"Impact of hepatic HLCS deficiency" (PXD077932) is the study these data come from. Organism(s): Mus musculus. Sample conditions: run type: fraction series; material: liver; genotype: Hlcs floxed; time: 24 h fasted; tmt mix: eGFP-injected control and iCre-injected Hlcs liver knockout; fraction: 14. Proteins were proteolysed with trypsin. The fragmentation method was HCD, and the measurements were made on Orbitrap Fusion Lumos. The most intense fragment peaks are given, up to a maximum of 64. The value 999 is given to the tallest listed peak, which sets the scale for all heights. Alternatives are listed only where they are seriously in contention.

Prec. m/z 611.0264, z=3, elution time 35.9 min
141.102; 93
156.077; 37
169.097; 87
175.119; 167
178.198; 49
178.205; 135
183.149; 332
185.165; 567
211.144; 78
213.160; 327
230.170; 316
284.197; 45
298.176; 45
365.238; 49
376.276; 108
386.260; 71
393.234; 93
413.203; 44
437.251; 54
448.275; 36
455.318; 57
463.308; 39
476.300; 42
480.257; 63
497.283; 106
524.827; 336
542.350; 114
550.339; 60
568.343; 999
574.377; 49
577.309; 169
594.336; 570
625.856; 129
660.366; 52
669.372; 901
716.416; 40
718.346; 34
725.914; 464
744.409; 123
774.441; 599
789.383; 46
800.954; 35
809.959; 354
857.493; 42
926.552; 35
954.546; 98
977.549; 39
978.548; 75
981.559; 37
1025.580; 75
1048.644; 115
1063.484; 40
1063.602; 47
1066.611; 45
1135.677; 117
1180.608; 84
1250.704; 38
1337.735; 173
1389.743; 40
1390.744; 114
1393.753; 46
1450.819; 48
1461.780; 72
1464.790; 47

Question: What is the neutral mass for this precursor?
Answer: The neutral mass is 1830.057 Da, from (m/z − 1.00728) × 3.

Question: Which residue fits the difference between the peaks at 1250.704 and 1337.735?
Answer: Gap: 87.031 | Match: serine (S) | Residue mass: 87.032

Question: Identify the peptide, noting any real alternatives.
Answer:
1. IVAPISDSPK(tmt)PPPQR [99%]

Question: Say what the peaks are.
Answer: 175.119: y1+ | 497.283: y4+ | 594.336: y5+ | 476.300: y6++ | 1048.644: y7+ | 524.827: y7++ | 1135.677: y8+ | 568.343: y8++ | 1250.704: y9+ | 625.856: y9++ | 1337.735: y10+ | 669.372: y10++ | 1450.819: y11+ | 725.914: y11++ | 774.441: y12++ | 809.959: y13++ | 213.160: b2+ | 284.197: b3+ | 480.257: y4-NH3+ | 577.309: y5-NH3+ | 660.366: y10-H2O++ | 800.954: y13-H2O++ | 185.165: a2+ | 141.102: internal AP-CO | 169.097: internal AP | 183.149: internal PI-CO | 211.144: internal PI | 298.176: internal PIS | 413.203: internal PISD | 455.318: internal PK(tmt) | 542.350: internal SPK(tmt) | 230.170: cleaved tag